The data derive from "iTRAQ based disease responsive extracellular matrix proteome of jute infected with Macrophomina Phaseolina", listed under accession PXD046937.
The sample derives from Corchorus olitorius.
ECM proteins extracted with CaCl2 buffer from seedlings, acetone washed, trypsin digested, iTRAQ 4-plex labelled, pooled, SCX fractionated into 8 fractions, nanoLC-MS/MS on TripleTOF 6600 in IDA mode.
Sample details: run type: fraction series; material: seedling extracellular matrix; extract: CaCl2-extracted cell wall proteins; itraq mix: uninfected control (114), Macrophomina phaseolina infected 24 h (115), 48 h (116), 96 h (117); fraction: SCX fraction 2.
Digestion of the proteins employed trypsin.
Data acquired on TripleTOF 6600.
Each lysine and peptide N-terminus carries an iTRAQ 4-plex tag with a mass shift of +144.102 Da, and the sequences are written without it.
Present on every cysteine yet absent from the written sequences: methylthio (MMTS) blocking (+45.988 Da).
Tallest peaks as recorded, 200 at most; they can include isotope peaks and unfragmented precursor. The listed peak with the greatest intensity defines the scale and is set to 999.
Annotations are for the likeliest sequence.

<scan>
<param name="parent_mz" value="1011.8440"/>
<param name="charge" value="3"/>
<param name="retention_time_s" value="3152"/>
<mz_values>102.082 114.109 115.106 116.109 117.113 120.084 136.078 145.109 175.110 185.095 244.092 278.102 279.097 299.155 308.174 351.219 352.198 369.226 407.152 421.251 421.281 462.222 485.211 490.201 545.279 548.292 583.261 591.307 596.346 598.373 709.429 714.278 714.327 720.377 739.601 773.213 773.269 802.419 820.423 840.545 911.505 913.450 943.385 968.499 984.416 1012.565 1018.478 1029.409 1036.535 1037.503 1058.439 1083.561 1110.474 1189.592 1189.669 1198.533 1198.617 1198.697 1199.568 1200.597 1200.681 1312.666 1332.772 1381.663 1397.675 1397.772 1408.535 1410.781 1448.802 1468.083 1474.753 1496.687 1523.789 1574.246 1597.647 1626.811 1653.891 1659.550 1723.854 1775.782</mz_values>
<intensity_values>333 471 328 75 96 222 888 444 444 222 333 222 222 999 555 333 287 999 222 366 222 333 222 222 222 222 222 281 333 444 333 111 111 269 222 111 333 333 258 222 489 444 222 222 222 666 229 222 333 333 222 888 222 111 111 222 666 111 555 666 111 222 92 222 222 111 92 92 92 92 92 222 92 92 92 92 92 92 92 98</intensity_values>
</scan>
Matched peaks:
* 369.226 = y3
* 596.346 = y6
* 709.429 = y7
* 911.505 = y9
* 1198.617 = y12
* 1410.781 = y14
* 1653.891 = y16
* 308.174 = b1
* 421.251 = b2
* 820.423 = b6
* 352.198 = y3-17
* 591.307 = y12-17(2+)
* 802.419 = b6-18
* 1036.535 = b8-18
* 1037.503 = b8-17
* 1199.568 = b9-18
* 407.152 = YDQ internal
* 120.084 = imm. F
* 136.078 = imm. Y
* 145.109 = tag ion
* 114.109 = reporter
* 115.106 = reporter
* 116.109 = reporter
* 117.113 = reporter
Proposed peptides:
1. YIPSNTFSYYDQVLDATAMLGAVPPR, probability 90%
PTMs: only the fixed ones | Chemical formula: C136[13C]3H209N32[15N]O41S | Precursor mass error: +0.9 ppm | Share of listed intensity explained: 40% | Backbone bonds with an ion: 10 of 25 | Precursor neutral mass: 3032.510 Da